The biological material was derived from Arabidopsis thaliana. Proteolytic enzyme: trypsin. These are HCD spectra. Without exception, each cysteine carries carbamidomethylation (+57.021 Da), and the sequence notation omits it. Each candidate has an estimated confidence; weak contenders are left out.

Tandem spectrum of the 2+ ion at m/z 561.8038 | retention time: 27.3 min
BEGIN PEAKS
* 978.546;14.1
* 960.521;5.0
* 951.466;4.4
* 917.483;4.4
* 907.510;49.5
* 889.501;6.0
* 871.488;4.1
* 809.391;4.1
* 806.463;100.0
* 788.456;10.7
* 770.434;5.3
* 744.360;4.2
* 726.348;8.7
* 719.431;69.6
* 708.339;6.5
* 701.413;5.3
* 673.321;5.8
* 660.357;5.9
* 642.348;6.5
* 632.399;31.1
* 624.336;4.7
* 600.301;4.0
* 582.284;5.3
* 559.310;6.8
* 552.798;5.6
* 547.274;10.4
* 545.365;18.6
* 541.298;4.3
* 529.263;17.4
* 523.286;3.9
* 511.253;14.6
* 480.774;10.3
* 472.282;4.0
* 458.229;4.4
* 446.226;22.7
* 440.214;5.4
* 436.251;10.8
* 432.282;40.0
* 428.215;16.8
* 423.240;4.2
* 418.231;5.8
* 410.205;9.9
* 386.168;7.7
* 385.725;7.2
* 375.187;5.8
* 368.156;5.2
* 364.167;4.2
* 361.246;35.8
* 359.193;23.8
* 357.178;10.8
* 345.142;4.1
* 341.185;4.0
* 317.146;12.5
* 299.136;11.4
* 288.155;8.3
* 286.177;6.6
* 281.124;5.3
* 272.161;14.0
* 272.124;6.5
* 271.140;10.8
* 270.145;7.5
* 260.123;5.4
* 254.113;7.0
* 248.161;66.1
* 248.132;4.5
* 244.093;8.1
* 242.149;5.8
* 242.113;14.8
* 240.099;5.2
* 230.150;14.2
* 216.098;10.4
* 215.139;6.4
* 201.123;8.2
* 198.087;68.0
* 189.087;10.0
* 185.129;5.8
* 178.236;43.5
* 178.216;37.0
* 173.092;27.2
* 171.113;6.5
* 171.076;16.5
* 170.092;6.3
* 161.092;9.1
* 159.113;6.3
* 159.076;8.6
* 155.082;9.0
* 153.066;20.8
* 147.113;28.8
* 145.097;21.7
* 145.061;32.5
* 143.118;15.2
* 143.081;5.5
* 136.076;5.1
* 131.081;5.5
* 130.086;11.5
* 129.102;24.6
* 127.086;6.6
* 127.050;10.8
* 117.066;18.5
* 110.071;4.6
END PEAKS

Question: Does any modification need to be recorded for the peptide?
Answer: None to report.

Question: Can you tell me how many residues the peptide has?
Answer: Length: 12 residues.

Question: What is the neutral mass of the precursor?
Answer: In daltons, 1121.593, from (m/z − 1.00728) × 2.

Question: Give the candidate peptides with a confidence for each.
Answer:
1. GSATSSSLAITK [near certain, 99%]

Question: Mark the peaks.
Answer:
  147.113 y1
  248.161 y2
  361.246 y3
  432.282 y4
  545.365 y5
  632.399 y6
  719.431 y7
  806.463 y8
  907.510 y9
  978.546 y10
  145.061 b2
  216.098 b3
  317.146 b4
  129.102 y1-H2O
  130.086 y1-NH3
  230.150 y2-H2O
  788.456 y8-H2O
  889.501 y9-H2O
  480.774 y10-H2O++
  127.050 b2-H2O
  198.087 b3-H2O
  299.136 b4-H2O
  386.168 b5-H2O
  673.321 b8-H2O
  744.360 b9-H2O
  117.066 a2
  552.798 prec-H2O++
  131.081 internal SA-CO
  145.097 internal AT-CO
  155.082 internal AT-H2O
  159.076 internal SA
  161.092 internal TS-CO
  171.076 internal TS-H2O
  173.092 internal AT
  185.129 internal LA
  189.087 internal TS
  201.123 internal SL
  215.139 internal IT
  242.113 internal SAT-H2O
  260.123 internal SAT
  270.145 internal SSL-H2O
  272.161 internal SLA
  286.177 internal AIT
  288.155 internal SSL
  359.193 internal SSLA
  375.187 internal SSSL

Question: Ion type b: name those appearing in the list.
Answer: b2, b3 and b4.

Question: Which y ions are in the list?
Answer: y1, y2, y3, y4, y5, y6, y7, y8, y9 and y10.

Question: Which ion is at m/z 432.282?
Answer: m/z 432.282 is due to y4, that is, the last 4 residues (AITK), charge 1+.